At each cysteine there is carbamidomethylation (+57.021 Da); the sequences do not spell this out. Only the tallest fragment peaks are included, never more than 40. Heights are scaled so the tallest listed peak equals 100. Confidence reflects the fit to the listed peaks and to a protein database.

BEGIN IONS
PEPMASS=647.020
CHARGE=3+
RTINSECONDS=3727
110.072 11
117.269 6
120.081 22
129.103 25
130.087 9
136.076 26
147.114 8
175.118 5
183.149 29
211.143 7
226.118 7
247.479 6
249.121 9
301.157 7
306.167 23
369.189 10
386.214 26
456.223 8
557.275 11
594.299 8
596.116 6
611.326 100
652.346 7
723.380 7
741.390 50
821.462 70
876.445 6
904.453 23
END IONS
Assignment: (+42.01)-IYHTIAYLTPLPQPNR
Posterior probability: 0.90
Mods: acetylation on the N-terminus | Calculated mass: 1938.0363 Da | Share of listed intensity explained: 82% | Bond coverage: 8 of 15 | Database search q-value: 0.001 | Protein match: Microsomal glutathione S-transferase 1 (MGST1, P10620) | Residues: 115-130 | Neutral mass: 1938.038 Da | Order not fixed by the main ion series: I1-H3, I5-A6, L8-T9, P10-L11, P12-Q13, P14-N15
Fragment annotation: 110.072 [imm(H)] | 136.076 [imm(Y)] | 175.118 [y1] | 183.149 [PL-28 internal] | 211.143 [PL internal] | 226.118 [PQ internal] | 301.157 [b2-18] | 306.167 [y5^2] | 369.189 [y3-17] | 386.214 [y3] | 456.223 [b3] | 557.275 [b4] | 594.299 [y5-17] | 611.326 [y5] | 652.346 [b5-18] | 723.380 [b6-18] | 741.390 [b6] | 821.462 [y7] | 904.453 [b7]

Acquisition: Sample organism: Homo sapiens. The sample: run type: fraction series; material: kidney cortex biopsy, pooled; fraction: gel slice 22. The proteins had been digested by trypsin. Recorded on Q Exactive HF.